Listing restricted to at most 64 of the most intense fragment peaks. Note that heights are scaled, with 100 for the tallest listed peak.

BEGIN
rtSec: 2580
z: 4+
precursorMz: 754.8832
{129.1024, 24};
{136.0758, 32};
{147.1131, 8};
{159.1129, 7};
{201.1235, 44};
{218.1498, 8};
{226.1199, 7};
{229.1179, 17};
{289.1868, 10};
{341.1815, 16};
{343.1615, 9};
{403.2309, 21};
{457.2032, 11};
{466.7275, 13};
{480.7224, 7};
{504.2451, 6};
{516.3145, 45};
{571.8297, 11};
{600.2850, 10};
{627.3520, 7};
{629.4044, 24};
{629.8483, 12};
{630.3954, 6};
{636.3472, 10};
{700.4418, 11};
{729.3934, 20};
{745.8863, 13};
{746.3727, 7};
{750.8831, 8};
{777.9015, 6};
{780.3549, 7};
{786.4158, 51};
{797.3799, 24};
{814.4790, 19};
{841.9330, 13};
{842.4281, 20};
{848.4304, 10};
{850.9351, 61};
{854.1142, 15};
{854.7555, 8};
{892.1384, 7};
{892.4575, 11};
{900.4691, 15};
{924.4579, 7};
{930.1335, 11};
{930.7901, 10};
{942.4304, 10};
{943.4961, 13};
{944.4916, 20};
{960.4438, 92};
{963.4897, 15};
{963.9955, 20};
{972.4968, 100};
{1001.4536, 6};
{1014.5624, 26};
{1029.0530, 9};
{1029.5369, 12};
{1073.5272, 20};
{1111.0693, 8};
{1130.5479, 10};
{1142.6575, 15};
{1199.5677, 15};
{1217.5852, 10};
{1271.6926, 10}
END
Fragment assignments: y1-18 at 129.1024, imm. Y at 136.0758, y1 at 147.1131, a2 at 201.1235, y2 at 218.1498, b2 at 229.1179, y3 at 289.1868, internal PDK at 341.1815, b3 at 343.1615, y4 at 403.2309, b4 at 457.2032, b8^2 at 480.7224, internal PDKY at 504.2451, y5 at 516.3145, y11^2 at 571.8297, b11-18^2 at 600.2850, y12-18^2 at 627.3520, y6 at 629.4044, y12^2 at 636.3472, y7 at 700.4418, y13^2 at 729.3934, y14-17^2 at 777.9015, y14^2 at 786.4158, b7 at 797.3799, y8 at 814.4790, y15-18^2 at 841.9330, y15-17^2 at 842.4281, y15^2 at 850.9351, y23^3 at 854.1142, y16^2 at 900.4691, y25^3 at 930.1335, b8-18 at 942.4304, b8 at 960.4438, y18-18^2 at 963.4897, y18-17^2 at 963.9955, y18^2 at 972.4968, y10 at 1014.5624, y19^2 at 1029.0530, b9 at 1073.5272, b10 at 1130.5479, y11 at 1142.6575, b11-18 at 1199.5677, b11 at 1217.5852, y12 at 1271.6926
Candidates:
#1 DLNNPDKYIGSVENWEKAENAIINAAK | confident
Modified residues: none
Formula: C132H206N36O45
Intensity explained: 83%
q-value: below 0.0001
From protein: Threonine--tRNA ligase (thrS, F0RHF8)
Residues: 428-454
Species: Cellulophaga lytica
Residues whose order the peaks leave open: D1-L2, P5-K7, A18-E19

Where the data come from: Species in the dataset: Cellulophaga lytica and Pseudosulfitobacter pseudonitzschiae. Experimental condition: material: cells from agar colonies; medium: RMAR agar (1.2% agar). Proteins were cut into peptides with trypsin. Instrument: Orbitrap Exploris 480 (fragmentation by HCD).